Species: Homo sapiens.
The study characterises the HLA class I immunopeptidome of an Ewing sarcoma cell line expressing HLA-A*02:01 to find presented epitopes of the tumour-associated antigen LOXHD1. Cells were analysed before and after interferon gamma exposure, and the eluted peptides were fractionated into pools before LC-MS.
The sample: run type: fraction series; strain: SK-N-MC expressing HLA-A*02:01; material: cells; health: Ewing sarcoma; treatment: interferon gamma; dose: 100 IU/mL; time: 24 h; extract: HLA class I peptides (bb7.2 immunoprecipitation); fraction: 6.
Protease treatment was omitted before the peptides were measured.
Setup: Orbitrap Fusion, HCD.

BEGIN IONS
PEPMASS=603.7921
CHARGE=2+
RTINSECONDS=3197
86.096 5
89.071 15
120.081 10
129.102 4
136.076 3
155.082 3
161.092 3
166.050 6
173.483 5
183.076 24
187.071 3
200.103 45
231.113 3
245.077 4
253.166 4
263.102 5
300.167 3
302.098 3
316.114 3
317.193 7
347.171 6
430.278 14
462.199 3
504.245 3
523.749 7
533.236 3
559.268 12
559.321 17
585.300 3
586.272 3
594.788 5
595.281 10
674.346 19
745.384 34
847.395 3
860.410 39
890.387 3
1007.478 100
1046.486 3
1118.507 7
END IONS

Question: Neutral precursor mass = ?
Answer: Mass (neutral) 1205.570 Da, computed as (m/z − 1.00728) × 2.

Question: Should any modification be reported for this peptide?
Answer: No.

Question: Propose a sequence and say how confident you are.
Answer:
#1 AQFDADELRAA 99%

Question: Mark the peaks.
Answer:
| m/z | ion |
|---|---|
| 86.10 | imm. L/I |
| 120.08 | imm. F |
| 161.09 | y2 |
| 183.08 | b2-NH3 |
| 187.07 | int DA |
| 200.10 | b2 |
| 245.08 | int DE |
| 263.10 | int FD |
| 300.17 | y3-NH3 |
| 302.10 | int DAD |
| 316.11 | int ADE |
| 317.19 | y3 |
| 347.17 | b3 |
| 430.28 | y4 |
| 462.20 | b4 |
| 504.25 | y9²⁺ |
| 523.75 | b9²⁺ |
| 533.24 | b5 |
| 559.27 | b10²⁺ |
| 559.32 | y5 |
| 594.79 | prec-H2O²⁺ |
| 595.28 | prec-NH3²⁺ |
| 674.35 | y6 |
| 745.38 | y7 |
| 860.41 | y8 |
| 890.39 | b8 |
| 1007.48 | y9 |
| 1046.49 | b9 |
| 1118.51 | y10-NH3 |

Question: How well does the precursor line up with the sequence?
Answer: The calculated m/z is 603.7911, so the error is +1.6 ppm.